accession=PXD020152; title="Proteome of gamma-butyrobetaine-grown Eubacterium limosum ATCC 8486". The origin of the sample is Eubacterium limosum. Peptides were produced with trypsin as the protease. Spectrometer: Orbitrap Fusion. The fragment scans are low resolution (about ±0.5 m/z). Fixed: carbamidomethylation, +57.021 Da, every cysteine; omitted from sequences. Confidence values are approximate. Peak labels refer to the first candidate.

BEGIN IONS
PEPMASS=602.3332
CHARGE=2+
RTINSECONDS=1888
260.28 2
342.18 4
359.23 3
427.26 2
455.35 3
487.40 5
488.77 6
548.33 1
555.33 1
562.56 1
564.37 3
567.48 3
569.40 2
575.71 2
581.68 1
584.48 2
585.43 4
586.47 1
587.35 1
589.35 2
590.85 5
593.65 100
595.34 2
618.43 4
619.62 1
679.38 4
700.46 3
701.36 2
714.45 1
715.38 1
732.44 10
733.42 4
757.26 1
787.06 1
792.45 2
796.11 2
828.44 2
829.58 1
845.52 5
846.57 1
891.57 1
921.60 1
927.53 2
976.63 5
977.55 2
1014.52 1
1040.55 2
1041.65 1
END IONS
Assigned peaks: 487.40 y5; 618.43 y6; 732.44 y7; 976.63 y9; 488.77 y9++; 342.18 b3-NH3; 455.35 b4-NH3; 700.46 b6-NH3; 927.53 b9-NH3; 1040.55 b10-NH3; 593.65 p-H2O++; 619.62 y6 M+1; 733.42 y7 M+1; 977.55 y9 M+1; 1041.65 b10-NH3 M+1
Top hit: QVMLNMGAVLK, probability 99%
Monoisotopic mass: 1202.6515 Da | Mass error: +0.3 ppm | Cleavages seen: 4 of 10 | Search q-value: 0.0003 | Taxon: Eubacterium limosum